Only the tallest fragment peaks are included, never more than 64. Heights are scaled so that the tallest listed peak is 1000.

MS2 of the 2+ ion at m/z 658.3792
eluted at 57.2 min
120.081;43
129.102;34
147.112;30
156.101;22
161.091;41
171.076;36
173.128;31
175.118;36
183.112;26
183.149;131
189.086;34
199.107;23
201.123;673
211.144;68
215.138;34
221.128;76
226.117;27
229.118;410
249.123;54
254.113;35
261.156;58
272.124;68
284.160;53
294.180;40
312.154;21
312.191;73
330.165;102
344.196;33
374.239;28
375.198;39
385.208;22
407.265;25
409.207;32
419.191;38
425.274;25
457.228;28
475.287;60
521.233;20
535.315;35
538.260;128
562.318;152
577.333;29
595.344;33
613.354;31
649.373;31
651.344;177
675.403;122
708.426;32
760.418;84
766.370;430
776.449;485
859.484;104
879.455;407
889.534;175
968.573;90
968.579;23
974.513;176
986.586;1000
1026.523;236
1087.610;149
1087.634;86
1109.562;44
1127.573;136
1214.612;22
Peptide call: DITPITLSTINK (low, 50%); alternatively DITPITLSTLNK (low, 50%)
Precursor neutral mass: 1314.744 Da
Peak assignments for the leading candidate: 129.102 (y1-H2O), 147.112 (y1), 183.149 (int. PI-CO), 199.107 (int. TP), 201.123 (a2), 211.144 (int. PI), 215.138 (int. IT), 229.118 (b2), 261.156 (y2), 294.180 (int. ITP-H2O), 312.154 (b3-H2O), 312.191 (int. ITP), 330.165 (b3), 374.239 (y3), 409.207 (b4-H2O), 425.274 (int. ITPI), 475.287 (y4), 535.315 (y10-H2O++), 562.318 (y5), 613.354 (int. PITLST), 649.373 (p-H2O++), 675.403 (y6), 776.449 (y7), 889.534 (y8), 968.579 (y9-H2O), 986.586 (y9), 1087.634 (y10)
Likely interfering peptide: TSTFLDIYAER [z=2] - 175.118 (y1), 189.086 (b2), 375.198 (y3), 538.260 (y4), 651.344 (y5), 766.370 (y6), 879.455 (y7), 1026.523 (y8), 1127.573 (y9)

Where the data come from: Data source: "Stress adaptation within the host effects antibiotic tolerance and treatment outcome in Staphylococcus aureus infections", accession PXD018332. Sample species: Staphylococcus aureus. Recorded for this sample: extract: insoluble protein fraction, trypsin digest. The peptides come from proteins digested with trypsin. Instrument used: Q Exactive.